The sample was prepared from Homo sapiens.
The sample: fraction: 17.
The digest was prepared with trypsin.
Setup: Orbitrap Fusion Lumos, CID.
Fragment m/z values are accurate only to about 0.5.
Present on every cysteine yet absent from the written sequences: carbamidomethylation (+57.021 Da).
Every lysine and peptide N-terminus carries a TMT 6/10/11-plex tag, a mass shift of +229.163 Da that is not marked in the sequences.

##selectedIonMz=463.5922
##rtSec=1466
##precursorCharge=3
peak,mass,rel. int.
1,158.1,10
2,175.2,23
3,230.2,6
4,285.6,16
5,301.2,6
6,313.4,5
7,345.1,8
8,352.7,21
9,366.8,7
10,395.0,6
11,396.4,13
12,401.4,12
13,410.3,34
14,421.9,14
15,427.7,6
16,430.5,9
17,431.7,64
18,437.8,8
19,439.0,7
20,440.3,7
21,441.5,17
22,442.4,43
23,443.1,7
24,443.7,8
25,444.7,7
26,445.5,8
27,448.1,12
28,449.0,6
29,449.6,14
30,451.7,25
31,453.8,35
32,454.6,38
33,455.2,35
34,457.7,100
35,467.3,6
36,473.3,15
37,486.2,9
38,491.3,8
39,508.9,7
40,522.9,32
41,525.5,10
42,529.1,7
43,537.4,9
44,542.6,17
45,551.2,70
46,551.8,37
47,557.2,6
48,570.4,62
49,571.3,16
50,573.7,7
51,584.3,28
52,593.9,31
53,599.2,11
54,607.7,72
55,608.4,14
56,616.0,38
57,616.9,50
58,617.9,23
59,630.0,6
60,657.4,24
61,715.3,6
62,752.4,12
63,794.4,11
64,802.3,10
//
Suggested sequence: RSQMSPQGLR (99%)
Elemental formula: C54[13C]4H102N19[15N]O17S
Calculated mass: 1387.7557 Da
Cleavages seen: 6 of 9
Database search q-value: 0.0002
Protein match: Integrin beta-4 (ITGB4, P16144)
Organism: Homo sapiens
Observed mass: 1387.755 Da
Stretches of unproven order: R1-Q3, P6-Q7
Assignments:
p-H2O+++	457.7
b9++	607.7
b8++	551.2
y5	570.4
y4-H2O or b2-H2O	455.2
b5++	410.3
b7++	522.9
b3-NH3	584.3
y6	657.4
y1	175.2
y5 isotope	571.3
y5++	285.6
y4 or b2	473.3
b5-H2O++	401.4
y1-NH3	158.1
y3	345.1
b4++	366.8
b4-NH3	715.3
y7++	395.0
b3++	301.2